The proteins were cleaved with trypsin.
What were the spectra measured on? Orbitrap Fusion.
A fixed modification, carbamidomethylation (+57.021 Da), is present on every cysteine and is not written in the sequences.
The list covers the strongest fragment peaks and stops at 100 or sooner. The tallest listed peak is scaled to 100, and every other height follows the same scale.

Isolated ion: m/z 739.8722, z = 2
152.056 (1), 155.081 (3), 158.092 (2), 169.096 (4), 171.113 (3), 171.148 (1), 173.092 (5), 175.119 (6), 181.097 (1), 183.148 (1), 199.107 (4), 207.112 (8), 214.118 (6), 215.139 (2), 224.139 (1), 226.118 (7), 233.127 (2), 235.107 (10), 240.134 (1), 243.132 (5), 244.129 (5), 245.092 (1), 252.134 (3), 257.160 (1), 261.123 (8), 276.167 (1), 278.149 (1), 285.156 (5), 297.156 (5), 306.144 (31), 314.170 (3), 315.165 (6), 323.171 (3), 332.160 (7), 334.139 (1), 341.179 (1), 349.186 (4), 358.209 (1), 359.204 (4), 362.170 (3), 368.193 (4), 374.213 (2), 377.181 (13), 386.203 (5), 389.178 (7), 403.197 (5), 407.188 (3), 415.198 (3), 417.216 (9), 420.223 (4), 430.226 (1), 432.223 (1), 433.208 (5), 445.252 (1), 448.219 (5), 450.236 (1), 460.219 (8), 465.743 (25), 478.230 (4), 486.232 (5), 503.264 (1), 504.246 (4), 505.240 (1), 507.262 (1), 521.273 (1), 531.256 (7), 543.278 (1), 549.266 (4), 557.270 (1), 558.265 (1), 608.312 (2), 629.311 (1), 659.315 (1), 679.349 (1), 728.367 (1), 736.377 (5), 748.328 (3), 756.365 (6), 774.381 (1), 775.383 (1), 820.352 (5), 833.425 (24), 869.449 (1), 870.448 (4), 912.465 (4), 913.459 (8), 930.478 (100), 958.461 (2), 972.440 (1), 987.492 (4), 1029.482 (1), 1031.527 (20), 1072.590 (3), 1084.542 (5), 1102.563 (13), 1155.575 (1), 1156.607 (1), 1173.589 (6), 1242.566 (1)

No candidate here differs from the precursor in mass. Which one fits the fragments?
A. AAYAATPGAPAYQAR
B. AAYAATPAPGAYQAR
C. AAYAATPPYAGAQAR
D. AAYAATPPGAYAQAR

D (AAYAATPPGAYAQAR). Matching the b and y ions to the spectrum gives 15 for A, 14 for B, 15 for C and 17 for D.

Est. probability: 0.99
Fragment ions: 155.081 internal PG | 158.092 y1-NH3 | 171.113 internal TP-CO | 173.092 internal AT | 175.119 y1 | 181.097 internal TP-H2O | 199.107 internal TP | 207.112 internal AY-CO | 226.118 internal PGA | 235.107 internal AY | 244.129 internal AAT | 252.134 internal PPG | 278.149 a3 | 306.144 b3 | 323.171 internal PPGA | 341.179 internal AATP | 349.186 a4 | 374.213 y3 | 377.181 b4 | 389.178 internal PGAY | 407.188 internal YAAT | 417.216 y8^2 | 420.223 a5 | 445.252 y4 | 448.219 b5 | 460.219 internal PGAYA | 465.743 y9^2 | 486.232 internal PPGAY | 507.262 y10-H2O^2 | 521.273 a6 | 531.256 b6-H2O | 543.278 y11-NH3^2 | 549.266 b6 | 557.270 internal PPGAYA | 608.312 y5 | 679.349 y6 | 736.377 y7 | 833.425 y8 | 913.459 y9-NH3 | 930.478 y9 | 1031.527 y10 | 1084.542 y11-H2O | 1102.563 y11 | 1173.589 y12